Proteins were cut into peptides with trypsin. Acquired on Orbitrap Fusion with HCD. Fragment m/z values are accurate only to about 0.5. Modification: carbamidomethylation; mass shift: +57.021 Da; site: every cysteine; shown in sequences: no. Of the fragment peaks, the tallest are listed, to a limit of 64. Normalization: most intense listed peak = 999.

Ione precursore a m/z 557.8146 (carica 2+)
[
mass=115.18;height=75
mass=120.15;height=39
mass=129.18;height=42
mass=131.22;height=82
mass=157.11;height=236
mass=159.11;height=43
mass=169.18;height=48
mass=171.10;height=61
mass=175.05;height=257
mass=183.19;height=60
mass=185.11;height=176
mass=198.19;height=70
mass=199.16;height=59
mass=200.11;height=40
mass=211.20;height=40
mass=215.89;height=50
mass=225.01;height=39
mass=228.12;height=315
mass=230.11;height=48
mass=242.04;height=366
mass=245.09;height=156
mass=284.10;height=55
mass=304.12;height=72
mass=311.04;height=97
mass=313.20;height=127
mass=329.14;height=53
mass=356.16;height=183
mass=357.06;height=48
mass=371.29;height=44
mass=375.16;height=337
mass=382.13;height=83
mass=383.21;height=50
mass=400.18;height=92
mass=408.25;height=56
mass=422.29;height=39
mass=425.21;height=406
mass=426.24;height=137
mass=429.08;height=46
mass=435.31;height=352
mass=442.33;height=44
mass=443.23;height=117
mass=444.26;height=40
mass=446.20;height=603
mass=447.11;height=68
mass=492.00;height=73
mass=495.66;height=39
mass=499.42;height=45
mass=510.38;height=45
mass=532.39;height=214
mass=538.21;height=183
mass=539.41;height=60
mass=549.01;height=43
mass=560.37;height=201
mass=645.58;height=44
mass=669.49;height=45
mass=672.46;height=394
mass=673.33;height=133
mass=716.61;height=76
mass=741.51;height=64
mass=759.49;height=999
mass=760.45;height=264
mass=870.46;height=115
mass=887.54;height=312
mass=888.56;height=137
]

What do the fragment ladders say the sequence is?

The precursor sits at m/z 557.8146 with charge 2+, so the neutral mass is 1113.615 Da.

The y ions, taken from the C-terminus, build up from water plus a proton (19.018):
y1 175.05: +156.03 = R
y2 304.12: +129.07 = E
y3 375.16: +71.04 = A
y4 446.20: +71.04 = A
y6 672.46: +226.26 = a gap consistent with E + P, or L/I + L/I
y7 759.49: +87.03 = S
y8 887.54: +128.05 = K/Q
Mass difference, last y ion to MH+: 227.08 = a gap consistent with A + R, or K/Q + V, or L/I + N

b series | from N-terminus | start H+ (1.007):
b? 115.18: +114.17 = a gap consistent with N, or G + G
b? 228.12: +112.94 = L/I
b? 356.16: +128.04 = K/Q
b? 443.23: +87.07 = S
b? 669.49: +226.26 = a gap consistent with E + P, or L/I + L/I

From these steps alone: [gap 114.17]L(K/Q)S[gap 226.26]AAER. Read L as L or I.

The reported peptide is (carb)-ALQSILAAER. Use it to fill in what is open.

(carb)-A accounts for the 114.17 gap (calc. 114.043).
IL accounts for the 226.26 gap (calc. 226.168).
Its calculated mass is 1113.614 Da, and the precursor gives 1113.615.

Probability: 85%
Peak annotations: 759.49 y7, 446.20 y4, 425.21 b4-H2O, 672.46 y6, 375.16 y3, 228.12 b2, 887.54 y8, 760.45 y7 isotope, 175.05 y1, 157.11 y1-H2O, 356.16 b3, 538.21 b5-H2O, 888.56 y8 isotope, 673.33 y6 isotope, 443.23 b4, 870.46 y8-NH3, 115.18 b1, 304.12 y2, 447.11 y4 isotope, 741.51 y7-H2O, 357.06 b3 isotope, 669.49 b6